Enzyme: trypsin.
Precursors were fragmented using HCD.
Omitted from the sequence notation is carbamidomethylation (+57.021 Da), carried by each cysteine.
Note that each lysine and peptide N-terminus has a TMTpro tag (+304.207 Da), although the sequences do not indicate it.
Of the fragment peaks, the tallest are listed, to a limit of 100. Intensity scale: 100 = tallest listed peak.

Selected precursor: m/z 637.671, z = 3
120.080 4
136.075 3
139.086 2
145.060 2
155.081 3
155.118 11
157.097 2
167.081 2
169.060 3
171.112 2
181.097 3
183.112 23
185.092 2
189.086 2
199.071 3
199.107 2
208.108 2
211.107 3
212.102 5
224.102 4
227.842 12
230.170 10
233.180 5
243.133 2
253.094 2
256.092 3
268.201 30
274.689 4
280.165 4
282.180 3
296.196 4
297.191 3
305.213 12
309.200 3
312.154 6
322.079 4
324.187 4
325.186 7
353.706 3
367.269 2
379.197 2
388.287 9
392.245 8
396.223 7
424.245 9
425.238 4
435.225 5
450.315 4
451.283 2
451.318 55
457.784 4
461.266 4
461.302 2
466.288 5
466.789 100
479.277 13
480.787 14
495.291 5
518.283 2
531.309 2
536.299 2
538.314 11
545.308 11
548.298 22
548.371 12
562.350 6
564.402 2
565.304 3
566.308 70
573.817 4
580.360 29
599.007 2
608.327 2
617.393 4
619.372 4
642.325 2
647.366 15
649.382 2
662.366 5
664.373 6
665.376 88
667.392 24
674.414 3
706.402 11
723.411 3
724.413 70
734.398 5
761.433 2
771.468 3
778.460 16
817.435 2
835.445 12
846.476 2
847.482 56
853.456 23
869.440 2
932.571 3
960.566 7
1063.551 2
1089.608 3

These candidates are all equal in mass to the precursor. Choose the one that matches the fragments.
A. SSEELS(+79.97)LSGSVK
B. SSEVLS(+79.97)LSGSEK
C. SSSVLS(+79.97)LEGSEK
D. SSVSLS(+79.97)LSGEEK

C fits best.

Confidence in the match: 0.99
Labelled peaks: 665.38 is b4 | 724.41 is y4 | 566.31 is b3 | 847.48 is b6-H3PO4 | 451.32 is y1 | 580.36 is y2 | 667.39 is y3 | 853.46 is y5 | 548.30 is b3-H2O | 778.46 is b5 | 647.37 is b4-H2O | 479.28 is b2 | 835.45 is y5-H2O | 305.21 is tag ion | 538.31 is a3 | 706.40 is y4-H2O | 392.25 is b1 | 960.57 is b7-H3PO4 | 562.35 is y2-H2O | 461.27 is b2-H2O | 353.71 is y4-H2O²⁺ | 1089.61 is b8-H3PO4 | 649.38 is y3-H2O | 243.13 is internal-LE | 145.06 is internal-GS | 451.28 is a2 | 518.28 is y7-H3PO4²⁺